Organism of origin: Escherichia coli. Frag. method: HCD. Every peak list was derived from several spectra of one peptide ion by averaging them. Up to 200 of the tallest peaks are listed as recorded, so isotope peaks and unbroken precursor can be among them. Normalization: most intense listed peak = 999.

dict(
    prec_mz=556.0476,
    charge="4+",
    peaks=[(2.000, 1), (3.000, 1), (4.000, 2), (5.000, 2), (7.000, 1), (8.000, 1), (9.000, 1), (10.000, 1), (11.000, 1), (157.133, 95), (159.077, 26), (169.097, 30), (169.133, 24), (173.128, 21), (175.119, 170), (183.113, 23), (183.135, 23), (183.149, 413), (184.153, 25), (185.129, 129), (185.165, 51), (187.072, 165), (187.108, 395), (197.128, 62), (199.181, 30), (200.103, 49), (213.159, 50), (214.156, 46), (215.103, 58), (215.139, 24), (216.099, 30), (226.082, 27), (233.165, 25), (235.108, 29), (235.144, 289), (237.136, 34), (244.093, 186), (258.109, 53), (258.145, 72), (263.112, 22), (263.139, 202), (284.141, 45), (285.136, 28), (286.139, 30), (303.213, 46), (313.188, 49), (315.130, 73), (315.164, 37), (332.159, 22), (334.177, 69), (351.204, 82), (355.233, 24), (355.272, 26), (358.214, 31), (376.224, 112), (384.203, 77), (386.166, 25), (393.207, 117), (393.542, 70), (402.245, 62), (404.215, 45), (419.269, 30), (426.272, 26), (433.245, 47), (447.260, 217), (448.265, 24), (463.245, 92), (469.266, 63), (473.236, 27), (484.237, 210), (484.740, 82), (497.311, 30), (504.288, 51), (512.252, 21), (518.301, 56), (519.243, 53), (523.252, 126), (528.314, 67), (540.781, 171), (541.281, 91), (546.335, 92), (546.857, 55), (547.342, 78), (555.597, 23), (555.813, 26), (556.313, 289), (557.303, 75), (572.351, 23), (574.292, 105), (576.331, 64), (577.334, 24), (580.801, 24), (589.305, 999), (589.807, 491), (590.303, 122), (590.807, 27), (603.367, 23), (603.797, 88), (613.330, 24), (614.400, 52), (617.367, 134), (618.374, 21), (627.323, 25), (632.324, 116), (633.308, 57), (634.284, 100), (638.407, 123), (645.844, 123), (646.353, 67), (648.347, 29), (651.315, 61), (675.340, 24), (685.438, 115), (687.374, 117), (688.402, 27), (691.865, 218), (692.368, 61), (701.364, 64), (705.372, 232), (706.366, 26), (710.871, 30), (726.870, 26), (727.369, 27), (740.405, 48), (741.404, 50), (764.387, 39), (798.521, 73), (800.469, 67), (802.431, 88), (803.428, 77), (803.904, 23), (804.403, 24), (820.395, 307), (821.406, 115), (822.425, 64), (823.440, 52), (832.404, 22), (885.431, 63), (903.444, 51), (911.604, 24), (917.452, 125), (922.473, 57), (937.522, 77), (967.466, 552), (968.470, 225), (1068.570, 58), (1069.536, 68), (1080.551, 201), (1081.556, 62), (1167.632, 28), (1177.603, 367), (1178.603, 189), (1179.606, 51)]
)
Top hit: YVLAVAADQLPLFDELC(+57.02)KR
Reliability: high
PTMs: carbamidomethylation on C17 | Elemental formula: C101H161N25O29S | Theoretical neutral mass: 2220.1613 Da | Protein match: Phosphoribosylformylglycinamidine synthase (purL, P15254) | Species: Escherichia coli | Order not fixed by the main ion series: Y1-V2, D8-Q9
Matched peaks: 157.13 (int. LA-CO) | 159.08 (int. AD-CO) | 175.12 (y1+) | 185.13 (int. LA) | 185.17 (int. VL-CO) | 187.07 (int. AD) | 213.16 (int. VL) | 216.10 (int. DQ-CO) | 235.14 (a2+) | 244.09 (int. DQ) | 258.11 (int. AAD) | 263.14 (b2+) | 303.21 (y2+) | 313.19 (int. AVAA) | 315.13 (int. ADQ) | 355.23 (int. LAVA) | 358.21 (b3-H2O+) | 376.22 (b3+) | 386.17 (int. AADQ) | 393.21 (y9+++) | 393.54 (y9+++ 13C) | 419.27 (a4+) | 447.26 (b4+) | 448.27 (b4+ 13C) | 463.25 (y3+) | 473.24 (int. PLFD) | 484.24 (y7++) | 484.74 (y7++ 13C) | 528.31 (b5-H2O+) | 540.78 (y8++) | 541.28 (y8++ 13C) | 546.34 (b5+) | 576.33 (y4+) | 577.33 (y4+ 13C) | 589.31 (y9++) | 589.81 (y9++ 13C) | 590.30 (y9++ 13C2) | 590.81 (y9++ 13C3) | 617.37 (b6+) | 618.37 (b6+ 13C) | 645.84 (y10++) | 646.35 (y10++ 13C) | 688.40 (b7+) | 701.36 (y11-NH3++) | 705.37 (y5+) | 706.37 (y5+ 13C) | 820.40 (y6+) | 821.41 (y6+ 13C) | 967.47 (y7+) | 968.47 (y7+ 13C) | 1080.55 (y8+) | 1081.56 (y8+ 13C) | 1177.60 (y9+) | 1178.60 (y9+ 13C) | 1179.61 (y9+ 13C2)